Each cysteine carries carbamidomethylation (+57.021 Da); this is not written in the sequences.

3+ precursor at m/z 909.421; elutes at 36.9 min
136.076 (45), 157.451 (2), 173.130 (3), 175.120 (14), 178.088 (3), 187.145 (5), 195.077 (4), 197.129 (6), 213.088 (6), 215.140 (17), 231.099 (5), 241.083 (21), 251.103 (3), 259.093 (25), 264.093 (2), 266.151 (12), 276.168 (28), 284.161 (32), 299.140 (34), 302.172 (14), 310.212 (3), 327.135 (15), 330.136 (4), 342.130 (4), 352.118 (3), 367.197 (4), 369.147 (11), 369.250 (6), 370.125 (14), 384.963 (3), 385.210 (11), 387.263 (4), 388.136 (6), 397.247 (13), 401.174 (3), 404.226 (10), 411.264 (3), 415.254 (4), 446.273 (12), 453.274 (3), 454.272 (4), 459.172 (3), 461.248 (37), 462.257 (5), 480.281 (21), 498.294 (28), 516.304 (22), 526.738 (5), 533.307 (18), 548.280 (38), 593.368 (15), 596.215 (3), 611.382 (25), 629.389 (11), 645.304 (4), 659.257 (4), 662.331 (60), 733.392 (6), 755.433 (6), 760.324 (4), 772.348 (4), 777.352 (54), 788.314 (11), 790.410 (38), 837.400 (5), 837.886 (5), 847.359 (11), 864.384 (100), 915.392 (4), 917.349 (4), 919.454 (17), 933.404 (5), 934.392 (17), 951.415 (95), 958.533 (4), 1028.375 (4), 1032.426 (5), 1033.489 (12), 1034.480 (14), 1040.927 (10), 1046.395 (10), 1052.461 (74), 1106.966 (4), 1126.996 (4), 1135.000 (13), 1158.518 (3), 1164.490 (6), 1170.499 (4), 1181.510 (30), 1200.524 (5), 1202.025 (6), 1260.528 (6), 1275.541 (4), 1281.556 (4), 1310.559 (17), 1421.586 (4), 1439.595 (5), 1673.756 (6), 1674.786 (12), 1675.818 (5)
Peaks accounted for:
y(1): 175.120
a(2): 187.145
b(2)-H2O: 197.129
ET-H2O internal: 213.088
b(2): 215.140
ET internal: 231.099
EE-H2O internal: 241.083
EE internal: 259.093
y(2): 276.168
b(3)-H2O: 284.161
b(3): 302.172
EEE-H2O internal: 370.125
a(4): 387.263
EEE internal: 388.136
b(4)-H2O: 397.247
y(3): 404.226
b(4): 415.254
AEEE internal: 459.172
y(4): 461.248
b(5)-H2O: 498.294
b(5): 516.304
y(10)++: 526.738
y(5): 548.280
b(6)-H2O: 611.382
b(6): 629.389
y(6): 662.331
b(8)-H2O: 755.433
y(7)-NH3: 760.324
y(7): 777.352
y(8)-NH3: 847.359
y(8): 864.384
y(9)-H2O: 933.404
y(9)-NH3: 934.392
y(9): 951.415
b(10): 958.533
y(10): 1052.461
y(11)-NH3: 1164.490
y(11): 1181.510
y(12): 1310.559
y(13)-H2O: 1421.586
y(13): 1439.595
b(16): 1674.786
Shortlist: {"LTSLTLGSGQAEEEEETSSDNSGQTR": "99%"}
Mods: none
Formula: C107H176N32O51
Matched intensity: 65%
Order taken from the database: L1-T2, G7-Q10, A11-E13

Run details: The biological material was derived from Homo sapiens. Fragmentation was done with HCD.